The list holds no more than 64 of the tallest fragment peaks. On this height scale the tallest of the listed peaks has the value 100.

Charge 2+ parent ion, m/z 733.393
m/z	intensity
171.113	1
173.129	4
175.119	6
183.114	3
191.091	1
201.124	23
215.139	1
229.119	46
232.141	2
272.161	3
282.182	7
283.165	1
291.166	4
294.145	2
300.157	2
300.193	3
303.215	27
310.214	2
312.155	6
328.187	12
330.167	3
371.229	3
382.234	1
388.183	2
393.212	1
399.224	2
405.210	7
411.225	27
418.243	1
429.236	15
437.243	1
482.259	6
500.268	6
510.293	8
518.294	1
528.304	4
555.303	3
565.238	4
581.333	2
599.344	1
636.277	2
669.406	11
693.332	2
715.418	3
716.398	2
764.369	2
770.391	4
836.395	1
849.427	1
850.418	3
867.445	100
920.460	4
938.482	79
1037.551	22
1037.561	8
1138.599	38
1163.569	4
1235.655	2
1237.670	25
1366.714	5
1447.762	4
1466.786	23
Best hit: VEVTVAPSQHDKR
P(correct): 99%
Cleavages seen: 11 of 12
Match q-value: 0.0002
Protein match: Oxidoreductase (SRIMR7_22680, A0ABY3Z624)
Protein's organism: Streptomyces rimosus
Peak assignments: 175.119 -> y1, 303.215 -> y2, 418.243 -> y3, 555.303 -> y4, 770.391 -> y6, 867.445 -> y7, 938.482 -> y8, 1037.551 -> y9, 1138.599 -> y10, 1237.670 -> y11, 1366.714 -> y12, 229.119 -> b2, 328.187 -> b3, 429.236 -> b4, 528.304 -> b5, 599.344 -> b6, 1163.569 -> b11, 849.427 -> y7-H2O, 850.418 -> y7-NH3, 411.225 -> b4-H2O, 510.293 -> b5-H2O, 581.333 -> b6-H2O, 201.124 -> a2, 300.193 -> a3, 171.113 -> int(VA), 272.161 -> int(TVA), 312.155 -> int(EVT-H2O), 330.167 -> int(EVT), 371.229 -> int(VTVA), 565.238 -> int(PSQHD), 693.332 -> int(PSQHDK)

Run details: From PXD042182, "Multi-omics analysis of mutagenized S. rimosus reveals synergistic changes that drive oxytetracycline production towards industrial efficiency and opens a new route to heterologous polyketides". Sample species: Streptomyces rimosus subsp. rimosus. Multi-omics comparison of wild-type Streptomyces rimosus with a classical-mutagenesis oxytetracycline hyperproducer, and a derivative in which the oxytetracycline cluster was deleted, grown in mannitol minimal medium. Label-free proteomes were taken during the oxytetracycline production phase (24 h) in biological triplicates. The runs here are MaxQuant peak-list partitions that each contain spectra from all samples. Recorded for this sample: material: cells. The digest was prepared with trypsin. What were the spectra measured on? Q Exactive HF. Note that fragments of known charge are reported as if singly charged.